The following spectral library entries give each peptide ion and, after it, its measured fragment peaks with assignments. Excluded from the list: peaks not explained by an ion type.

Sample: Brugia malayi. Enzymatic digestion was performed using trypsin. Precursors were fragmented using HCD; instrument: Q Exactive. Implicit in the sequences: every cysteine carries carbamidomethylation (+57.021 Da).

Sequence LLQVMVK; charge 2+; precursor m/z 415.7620
101.071	119	immonium Q
104.053	145	immonium M
129.102	175	y(1)-H2O+
130.086	175	y(1)-NH3+
147.112	309	y(1)+
199.180	999	a(2)+
227.174	288	b(2)+
246.180	197	y(2)+
341.217	138	LQV internal
355.232	42	b(3)+
359.173	144	QVM internal
377.220	217	y(3)+
458.240	42	QVMV internal
476.288	198	y(4)+
587.319	233	y(5)-NH3+
604.346	776	y(5)+
717.429	294	y(6)+
Reliability: 99%

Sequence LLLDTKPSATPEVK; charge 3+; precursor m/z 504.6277
102.055	89	immonium E
129.102	999	y(1)-H2O+
130.086	228	y(1)-NH3+
147.112	214	y(1)+
199.180	613	a(2)+
227.175	179	b(2)+
238.117	61	PSA-H2O internal
246.180	153	y(2)+
256.128	50	PSA internal
326.169	92	PEV internal
357.176	81	PSAT internal
375.222	66	y(3)+
472.275	226	y(4)+
529.295	68	y(10)++
643.351	300	y(12)++
699.892	73	y(13)++
828.443	362	y(8)+
Reliability: 99%

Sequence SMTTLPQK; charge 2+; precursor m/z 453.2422
104.053	90	immonium M
129.102	136	y(1)-H2O+
130.086	88	y(1)-NH3+
147.112	207	y(1)+
191.084	844	a(2)+
219.079	324	b(2)+
258.143	73	y(2)-NH3+
372.222	999	y(3)+
444.234	131	prec-H2O++
485.305	92	y(4)+
586.351	107	y(5)+
687.399	709	y(6)+
Reliability: 99%

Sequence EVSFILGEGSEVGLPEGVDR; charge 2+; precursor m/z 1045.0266
102.055	81	a(1)+
112.087	42	immonium R-NH3
120.081	523	immonium F
158.092	33	y(1)-NH3+
175.118	433	y(1)+
187.071	55	GE internal
199.107	54	PE-CO internal
201.123	279	a(2)+
207.112	204	SF-CO internal
211.107	207	b(2)-H2O+
227.102	96	PE internal
229.118	170	b(2)+
235.107	280	SF internal
273.119	37	y(2)-NH3+
284.123	166	PEG internal
290.145	127	y(2)+
298.139	287	b(3)-H2O+
316.149	54	b(3)+
330.179	47	SFI-H2O internal
348.190	131	SFI internal
435.225	35	a(4)+
445.206	171	b(4)-H2O+
446.234	273	y(4)+
461.273	51	SFIL internal
463.217	42	b(4)+
498.219	34	PEGVD internal
548.307	41	a(5)+
558.290	46	b(5)-H2O+
576.301	99	b(5)+
655.304	36	y(6)-NH3+
671.372	33	b(6)-H2O+
672.329	999	y(6)+
689.381	47	b(6)+
746.401	39	b(7)+
785.411	49	y(7)+
842.433	403	y(8)+
875.445	34	b(8)+
941.506	179	y(9)+
1070.541	39	y(10)+
1157.576	58	y(11)+
1214.597	364	y(12)+
1343.629	57	y(13)+
1399.704	45	b(14)-H2O+
1400.664	459	y(14)+
1417.711	124	b(14)+
1513.742	267	y(15)+
1626.820	57	y(16)+
Reliability: 99%

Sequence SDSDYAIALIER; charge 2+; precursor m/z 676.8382
136.075	823	immonium Y
157.133	66	AI-CO internal
158.091	79	y(1)-NH3+
175.070	401	a(2)+
175.118	551	y(1)+
185.054	55	b(2)-H2O+
185.128	373	AI internal
203.065	757	b(2)+
207.112	77	YA-CO internal
227.174	43	LI internal
235.106	135	YA internal
243.133	55	IE internal
251.101	194	DY-CO internal
256.164	181	AIA internal
272.087	68	b(3)-H2O+
279.097	44	DY internal
287.133	80	y(2)-NH3+
290.096	194	b(3)+
298.211	82	IAL internal
304.160	201	y(2)+
348.116	36	SDY-H2O internal
350.132	131	DYA internal
366.127	187	SDY internal
387.112	173	b(4)-H2O+
400.215	49	y(3)-NH3+
405.122	247	b(4)+
417.243	279	y(3)+
437.163	135	SDYA internal
530.326	322	y(4)+
540.189	132	a(5)+
568.183	58	b(5)+
601.363	958	y(5)+
621.211	129	b(6)-H2O+
639.221	151	b(6)+
714.446	813	y(6)+
785.483	999	y(7)+
948.546	339	y(8)+
1063.566	43	y(9)+
1150.603	61	y(10)+
Reliability: 99%